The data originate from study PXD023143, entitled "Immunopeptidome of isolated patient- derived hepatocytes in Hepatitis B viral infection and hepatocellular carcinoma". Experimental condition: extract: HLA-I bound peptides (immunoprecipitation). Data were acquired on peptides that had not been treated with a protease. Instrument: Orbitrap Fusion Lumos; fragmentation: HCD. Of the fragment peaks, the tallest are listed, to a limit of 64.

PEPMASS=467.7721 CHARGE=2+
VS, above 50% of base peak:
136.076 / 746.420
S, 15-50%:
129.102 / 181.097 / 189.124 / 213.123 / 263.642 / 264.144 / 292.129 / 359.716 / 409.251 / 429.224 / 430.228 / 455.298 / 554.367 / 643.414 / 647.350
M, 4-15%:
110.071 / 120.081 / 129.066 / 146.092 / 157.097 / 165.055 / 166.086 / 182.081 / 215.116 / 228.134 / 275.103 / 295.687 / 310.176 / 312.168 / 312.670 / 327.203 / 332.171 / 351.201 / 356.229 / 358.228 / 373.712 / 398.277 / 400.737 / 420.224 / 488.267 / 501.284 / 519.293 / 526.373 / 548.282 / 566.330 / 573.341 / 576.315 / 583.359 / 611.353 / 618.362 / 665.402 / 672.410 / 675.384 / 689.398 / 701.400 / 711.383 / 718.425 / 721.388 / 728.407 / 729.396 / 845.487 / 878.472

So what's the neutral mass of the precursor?
That works out to 933.530 Da: (m/z − 1.00728) × 2.

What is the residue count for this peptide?
9 amino acid residues.

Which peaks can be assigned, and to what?
| m/z | ion |
|---|---|
| 136.076 | Imm-Y |
| 189.124 | y2 |
| 228.134 | y3-H2O |
| 275.103 | b2-NH3 |
| 292.129 | b2 |
| 327.203 | int(VVAG) |
| 356.229 | int(QKV) |
| 373.712 | b7++ |
| 398.277 | int(KVVA) |
| 420.224 | b3 |
| 455.298 | int(QKVV) |
| 501.284 | b4-H2O |
| 519.293 | b4 |
| 618.362 | b5 |
| 643.414 | y7 |
| 689.398 | b6 |
| 718.425 | a7 |
| 728.407 | b7-H2O |
| 729.396 | b7-NH3 |
| 746.420 | b7 |
| 845.487 | b8 |

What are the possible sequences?
YQKVVAGVA
Confidence: 99%

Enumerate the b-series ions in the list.
b2, b3, b4, b5, b6, b7 and b8.

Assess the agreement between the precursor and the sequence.
Error +1.4 ppm vs. calculated m/z 467.7715.